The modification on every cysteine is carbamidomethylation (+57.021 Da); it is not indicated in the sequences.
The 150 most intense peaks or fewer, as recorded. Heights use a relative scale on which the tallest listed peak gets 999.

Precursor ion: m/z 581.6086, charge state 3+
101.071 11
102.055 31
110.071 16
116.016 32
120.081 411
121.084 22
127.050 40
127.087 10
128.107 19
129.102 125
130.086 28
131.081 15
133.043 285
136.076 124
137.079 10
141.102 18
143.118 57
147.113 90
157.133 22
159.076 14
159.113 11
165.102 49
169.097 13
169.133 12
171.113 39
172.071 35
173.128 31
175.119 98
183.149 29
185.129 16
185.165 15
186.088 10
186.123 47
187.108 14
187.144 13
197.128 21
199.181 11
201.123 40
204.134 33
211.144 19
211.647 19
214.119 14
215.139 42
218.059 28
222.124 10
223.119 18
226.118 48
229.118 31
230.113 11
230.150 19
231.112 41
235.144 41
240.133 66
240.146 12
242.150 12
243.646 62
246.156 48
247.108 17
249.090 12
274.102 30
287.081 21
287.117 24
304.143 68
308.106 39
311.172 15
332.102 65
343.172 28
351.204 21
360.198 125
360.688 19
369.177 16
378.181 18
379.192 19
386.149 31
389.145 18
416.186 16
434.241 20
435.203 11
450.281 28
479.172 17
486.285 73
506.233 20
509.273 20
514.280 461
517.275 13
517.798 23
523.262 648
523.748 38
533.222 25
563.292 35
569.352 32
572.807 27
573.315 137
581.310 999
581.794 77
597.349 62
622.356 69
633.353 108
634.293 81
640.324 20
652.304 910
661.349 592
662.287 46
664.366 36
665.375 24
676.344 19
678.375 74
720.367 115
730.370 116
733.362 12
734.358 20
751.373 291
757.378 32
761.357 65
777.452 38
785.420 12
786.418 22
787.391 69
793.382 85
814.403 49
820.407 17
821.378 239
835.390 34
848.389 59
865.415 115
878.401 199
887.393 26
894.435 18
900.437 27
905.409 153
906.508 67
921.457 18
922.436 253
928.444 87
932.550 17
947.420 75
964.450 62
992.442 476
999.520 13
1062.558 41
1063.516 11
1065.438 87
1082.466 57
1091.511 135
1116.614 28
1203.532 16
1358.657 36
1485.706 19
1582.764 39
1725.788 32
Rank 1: M(+15.99)RPIFCGNVEYNAR
Chance of being right: 0.99
Molecular formula: C74H115N23O22S2
Calculated monoisotopic mass: 1741.8028 Da
Matched intensity: 63%
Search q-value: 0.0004
Order not shown by the fragments: M1-R2, P3-I4
Labelled peaks: y5 (652.30); y4 (523.26); b5 (661.35); b8 (992.44); b4 (514.28); immonium F (120.08); y6 (751.37); immonium C(cam) (133.04); y8 (922.44); b6 (821.38); b7 (878.40); y8-NH3 (905.41); b9 (1091.51); y3 (360.20); immonium Y (136.08); y7 (865.42); a5 (633.35); y1 (175.12); y9-NH3 (1065.44); b8-CH4SO (928.44); a6 (793.38); y5-H2O (634.29); a4 (486.29); b2 (304.14); int(CGN) (332.10); a8 (964.45); b5-CH4SO (597.35); y7-NH3 (848.39); y9 (1082.47); b7-CH4SO (814.40); y2 (246.16); int(NV-CO) (186.12); int(VE-CO) (201.12); int(FC) (308.11); int(GN) (172.07); b6-CH4SO (757.38); int(VE) (229.12); immonium E (102.06); int(PI-CO) (183.15); b4-CH4SO (450.28); int(CG) (218.06); y3-NH3 (343.17); y9-NH3++ (533.22); b2-NH3 (287.12); immonium F iso1 (121.08); y4-NH3 (506.23); int(PI) (211.14); int(FCGN) (479.17); b10-NH3 (1203.53); int(NV) (214.12); b2-CH4SO (240.15); y6-H2O (733.36); a9 (1063.52); int(NA) (186.09); immonium Y iso1 (137.08)

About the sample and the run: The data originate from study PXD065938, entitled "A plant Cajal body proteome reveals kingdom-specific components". Sampled organism(s): Nicotiana benthamiana. Recorded for this sample: material: leaf nuclear fractions and isolated Cajal bodies; extract: fluorescence-activated sorted nuclei and particles, crosslink reversed; method: label-free, Orbitrap Exploris 480, top20 HCD; pooled peak list. The digestion used trypsin. These are deconvoluted peaks, so an ion of higher charge, the precursor included, can appear at its 1+ m/z.